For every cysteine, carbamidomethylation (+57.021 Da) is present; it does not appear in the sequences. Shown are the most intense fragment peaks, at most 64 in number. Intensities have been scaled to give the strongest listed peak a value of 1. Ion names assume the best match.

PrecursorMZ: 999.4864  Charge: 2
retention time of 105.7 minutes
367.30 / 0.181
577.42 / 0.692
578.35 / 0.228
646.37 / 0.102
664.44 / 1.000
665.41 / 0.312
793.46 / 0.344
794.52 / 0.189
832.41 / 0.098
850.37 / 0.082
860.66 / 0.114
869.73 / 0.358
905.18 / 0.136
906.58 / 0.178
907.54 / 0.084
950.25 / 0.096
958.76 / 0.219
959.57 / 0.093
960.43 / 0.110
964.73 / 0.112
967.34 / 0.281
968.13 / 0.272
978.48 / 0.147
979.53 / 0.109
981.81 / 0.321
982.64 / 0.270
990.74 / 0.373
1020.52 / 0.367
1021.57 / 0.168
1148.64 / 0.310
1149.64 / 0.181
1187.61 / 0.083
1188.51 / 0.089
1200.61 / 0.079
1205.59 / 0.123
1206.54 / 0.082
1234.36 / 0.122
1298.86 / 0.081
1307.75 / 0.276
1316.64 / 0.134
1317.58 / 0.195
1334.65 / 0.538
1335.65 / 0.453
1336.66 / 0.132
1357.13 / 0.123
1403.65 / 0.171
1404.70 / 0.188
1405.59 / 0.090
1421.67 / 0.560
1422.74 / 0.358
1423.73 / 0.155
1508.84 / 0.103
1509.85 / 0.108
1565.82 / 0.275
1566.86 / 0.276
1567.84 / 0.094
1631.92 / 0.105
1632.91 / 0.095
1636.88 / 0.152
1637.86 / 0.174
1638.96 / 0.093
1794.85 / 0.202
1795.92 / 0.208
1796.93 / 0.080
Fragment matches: 367.30 y3, 577.42 y5, 664.44 y6, 793.46 y7, 906.58 y8, 1020.52 y9, 1148.64 y10, 1508.84 y13, 1565.82 y14, 1636.88 y15, 869.73 y16++, 850.37 b8, 978.48 b9, 1205.59 b11, 1631.92 b15, 1794.85 b16, 860.66 y16-H2O++, 832.41 b8-H2O, 960.43 b9-H2O, 1187.61 b11-H2O, 1188.51 b11-NH3, 1316.64 b12-H2O, 1317.58 b12-NH3, 1403.65 b13-H2O, 646.37 b7-H2O or y6-H2O, 1334.65 y11 or b12, 1404.70 b13-NH3 or y12-NH3, 1421.67 y12 or b13, 990.74 precursor-H2O++, 578.35 y5 isotope, 665.41 y6 isotope, 794.52 y7 isotope, 907.54 y8 isotope, 979.53 b9 isotope, 1021.57 y9 isotope, 1149.64 y10 isotope, 1206.54 b11 isotope, 1509.85 y13 isotope, 1566.86 y14 isotope, 1632.91 b15 isotope, 1637.86 y15 isotope, 1795.92 b16 isotope
Best hit: M(ox)LTAGSSWQNLESPLYGK [99%]
Mods: oxidation on M1
Elemental formula: C88H136N22O29S
Calculated monoisotopic mass: 1996.9564 Da
Precursor mass error: +0.9 ppm
Share of listed intensity explained: 71%
Cleavages seen: 12 of 17

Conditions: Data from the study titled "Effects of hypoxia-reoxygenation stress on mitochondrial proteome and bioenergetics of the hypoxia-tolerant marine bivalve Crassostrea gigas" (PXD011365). The sample comes from Magallana gigas. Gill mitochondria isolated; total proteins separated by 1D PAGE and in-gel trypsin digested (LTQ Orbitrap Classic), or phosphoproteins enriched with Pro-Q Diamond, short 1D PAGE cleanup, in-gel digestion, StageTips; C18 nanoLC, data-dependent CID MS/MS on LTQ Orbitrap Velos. Sample details: material: gill mitochondria; extract: phosphoprotein-enriched mitochondrial proteins. Peptides were produced with trypsin as the protease. Frag. method: CID. Fragment tolerance: 0.5 m/z.